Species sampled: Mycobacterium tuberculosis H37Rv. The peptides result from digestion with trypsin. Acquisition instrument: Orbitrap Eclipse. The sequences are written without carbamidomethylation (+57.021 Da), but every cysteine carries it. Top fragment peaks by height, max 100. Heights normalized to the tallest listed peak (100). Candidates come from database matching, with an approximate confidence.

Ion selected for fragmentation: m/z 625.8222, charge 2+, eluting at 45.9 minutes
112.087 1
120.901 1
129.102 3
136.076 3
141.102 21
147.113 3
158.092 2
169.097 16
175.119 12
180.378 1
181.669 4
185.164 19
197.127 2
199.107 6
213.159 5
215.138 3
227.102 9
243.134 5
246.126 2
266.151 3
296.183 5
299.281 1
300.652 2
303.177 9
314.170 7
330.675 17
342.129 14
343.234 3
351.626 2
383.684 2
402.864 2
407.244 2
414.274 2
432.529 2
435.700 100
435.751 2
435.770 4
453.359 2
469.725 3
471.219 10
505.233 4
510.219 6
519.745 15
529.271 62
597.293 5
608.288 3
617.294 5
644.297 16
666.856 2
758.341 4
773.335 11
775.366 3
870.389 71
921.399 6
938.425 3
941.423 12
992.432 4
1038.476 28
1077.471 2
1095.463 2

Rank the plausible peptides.
LVPAPEDPEQR
How sure: confident
Also possible: nothing close

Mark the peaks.
112.087	immonium R-NH3
141.102	int. PA-CO
158.092	y_1-NH3+
169.097	int. PA
175.119	y_1+
185.164	a_2+
197.127	int. VP
199.107	int. PE-CO
213.159	b_2+
227.102	int. PE
266.151	int. PAP
303.177	y_2+
342.129	int. PED
435.700	y_7++
471.219	y_8++
510.219	int. PAPED
519.745	y_9++
529.271	y_4+
644.297	y_5+
773.335	y_6+
870.389	y_7+
941.423	y_8+
1038.476	y_9+